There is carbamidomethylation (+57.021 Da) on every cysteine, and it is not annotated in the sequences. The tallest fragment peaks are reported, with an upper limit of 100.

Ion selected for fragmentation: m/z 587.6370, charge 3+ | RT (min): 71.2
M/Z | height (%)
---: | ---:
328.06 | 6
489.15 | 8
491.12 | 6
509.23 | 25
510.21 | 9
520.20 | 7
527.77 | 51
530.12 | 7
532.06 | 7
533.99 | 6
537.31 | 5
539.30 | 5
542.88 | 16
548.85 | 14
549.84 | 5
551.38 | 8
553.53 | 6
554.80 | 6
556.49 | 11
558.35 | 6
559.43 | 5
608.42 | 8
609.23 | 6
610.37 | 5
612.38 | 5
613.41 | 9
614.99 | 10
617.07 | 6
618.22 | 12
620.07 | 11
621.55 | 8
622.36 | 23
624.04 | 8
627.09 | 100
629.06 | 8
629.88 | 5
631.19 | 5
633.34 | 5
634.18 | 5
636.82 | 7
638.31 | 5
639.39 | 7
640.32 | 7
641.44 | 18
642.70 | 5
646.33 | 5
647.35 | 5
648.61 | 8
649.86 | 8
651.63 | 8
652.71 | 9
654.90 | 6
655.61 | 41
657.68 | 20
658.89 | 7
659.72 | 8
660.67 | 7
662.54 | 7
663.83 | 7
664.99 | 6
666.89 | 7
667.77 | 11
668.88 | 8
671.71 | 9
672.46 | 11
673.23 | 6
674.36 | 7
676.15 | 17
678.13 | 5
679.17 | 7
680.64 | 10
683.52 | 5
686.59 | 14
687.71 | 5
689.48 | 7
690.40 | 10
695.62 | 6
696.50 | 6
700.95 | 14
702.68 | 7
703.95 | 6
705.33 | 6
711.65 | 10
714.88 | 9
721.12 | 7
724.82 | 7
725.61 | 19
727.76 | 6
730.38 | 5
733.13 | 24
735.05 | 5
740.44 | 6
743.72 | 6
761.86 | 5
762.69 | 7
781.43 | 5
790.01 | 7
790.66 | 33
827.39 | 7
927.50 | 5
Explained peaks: 509.23 is y4 | 608.42 is y5 +V | 690.40 is b6 | 827.39 is b7 +H | 527.77 is b9^2 +KV | 627.09 is b11^2 +VV | 733.13 is b13^2 +PD | 790.66 is b14^2 +D | 510.21 is y4 iso1
Top candidate: DRSFALHKVVVPDDY
How sure: 99%
Close rivals: -
Calculated monoisotopic mass: 1759.8893 Da
Precursor error: -0.1 ppm
Share of listed intensity explained: 26%
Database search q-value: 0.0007
Protein match: Uncharacterized helicase C17H9.02 (SPAC17H9.02, O13799)

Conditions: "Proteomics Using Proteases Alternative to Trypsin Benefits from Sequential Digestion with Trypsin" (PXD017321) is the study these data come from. The sample material stems from Schizosaccharomyces pombe OY26. Sample details: strain: oy26; material: whole cell lysate; extract: in-gel digest with AspN. Proteins were digested with Asp-N. The measurements used LTQ Orbitrap Elite as the mass spectrometer and CID for fragmentation. Fragment m/z values are accurate only to about 0.5.